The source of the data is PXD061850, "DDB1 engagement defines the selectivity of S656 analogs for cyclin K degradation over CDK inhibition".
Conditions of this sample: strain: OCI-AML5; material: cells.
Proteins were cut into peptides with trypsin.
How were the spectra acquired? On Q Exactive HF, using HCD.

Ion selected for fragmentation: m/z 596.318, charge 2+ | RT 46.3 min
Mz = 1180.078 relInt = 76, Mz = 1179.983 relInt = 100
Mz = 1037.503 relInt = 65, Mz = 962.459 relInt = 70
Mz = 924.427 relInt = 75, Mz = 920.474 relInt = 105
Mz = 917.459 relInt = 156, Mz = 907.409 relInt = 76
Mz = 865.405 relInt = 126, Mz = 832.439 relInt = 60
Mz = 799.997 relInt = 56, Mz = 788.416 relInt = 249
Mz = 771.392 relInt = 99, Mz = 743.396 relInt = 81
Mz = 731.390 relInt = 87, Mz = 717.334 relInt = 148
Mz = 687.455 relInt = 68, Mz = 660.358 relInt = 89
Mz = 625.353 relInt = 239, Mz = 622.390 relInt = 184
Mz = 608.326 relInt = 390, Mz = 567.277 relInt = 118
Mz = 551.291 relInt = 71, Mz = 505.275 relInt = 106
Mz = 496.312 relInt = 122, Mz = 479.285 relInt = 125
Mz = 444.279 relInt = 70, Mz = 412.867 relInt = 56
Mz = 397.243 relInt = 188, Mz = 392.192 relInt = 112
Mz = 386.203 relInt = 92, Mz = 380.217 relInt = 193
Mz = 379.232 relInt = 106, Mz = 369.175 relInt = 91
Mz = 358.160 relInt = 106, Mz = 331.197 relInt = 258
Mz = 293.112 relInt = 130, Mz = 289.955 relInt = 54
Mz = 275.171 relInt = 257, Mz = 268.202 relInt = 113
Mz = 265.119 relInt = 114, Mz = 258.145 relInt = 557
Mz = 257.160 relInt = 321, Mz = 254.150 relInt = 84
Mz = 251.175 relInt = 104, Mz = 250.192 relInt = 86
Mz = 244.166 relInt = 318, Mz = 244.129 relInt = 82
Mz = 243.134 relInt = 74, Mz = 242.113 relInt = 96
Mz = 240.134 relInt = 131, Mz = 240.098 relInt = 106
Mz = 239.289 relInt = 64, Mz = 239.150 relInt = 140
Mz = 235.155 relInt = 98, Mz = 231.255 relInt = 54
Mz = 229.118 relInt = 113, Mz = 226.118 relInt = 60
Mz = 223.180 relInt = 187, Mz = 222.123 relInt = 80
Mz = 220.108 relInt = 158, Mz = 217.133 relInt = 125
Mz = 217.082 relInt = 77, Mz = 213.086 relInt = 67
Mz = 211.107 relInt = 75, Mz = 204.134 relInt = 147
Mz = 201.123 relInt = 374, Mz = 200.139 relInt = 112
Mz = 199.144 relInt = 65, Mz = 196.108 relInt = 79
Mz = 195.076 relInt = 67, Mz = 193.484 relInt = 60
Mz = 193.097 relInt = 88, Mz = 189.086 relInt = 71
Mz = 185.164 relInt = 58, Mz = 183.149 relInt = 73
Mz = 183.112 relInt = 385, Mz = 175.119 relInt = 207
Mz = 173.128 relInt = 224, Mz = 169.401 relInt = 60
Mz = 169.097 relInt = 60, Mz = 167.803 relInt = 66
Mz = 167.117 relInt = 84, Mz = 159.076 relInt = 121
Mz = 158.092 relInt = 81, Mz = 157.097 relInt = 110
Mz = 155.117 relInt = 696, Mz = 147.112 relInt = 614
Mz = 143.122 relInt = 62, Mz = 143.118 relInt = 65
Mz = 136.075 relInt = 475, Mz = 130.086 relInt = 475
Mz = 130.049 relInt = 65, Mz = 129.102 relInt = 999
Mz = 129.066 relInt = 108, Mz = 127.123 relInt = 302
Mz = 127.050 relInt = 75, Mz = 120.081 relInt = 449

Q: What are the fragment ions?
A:
129.102 → y1-H2O
155.117 → b1
147.112 → y1
258.145 → y2-NH3
130.086 → y1-NH3
136.075 → imm Y
608.326 → b5-NH3
257.160 → y2-H2O
127.123 → a1
275.171 → y2
788.416 → b6
625.353 → b5
380.217 → b3-NH3
397.243 → b3
917.459 → b7
479.285 → b4-NH3
496.312 → b4
567.277 → y4
268.202 → b2
358.160 → internal EVE
379.232 → b3-H2O
251.175 → b2-NH3
771.392 → b6-NH3
386.203 → y3-H2O
250.192 → b2-H2O
907.409 → y7-NH3
924.427 → y7
1037.503 → y8

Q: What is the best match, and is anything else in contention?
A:
#1 (+26)-KLEVEYEQK (strong, 90%)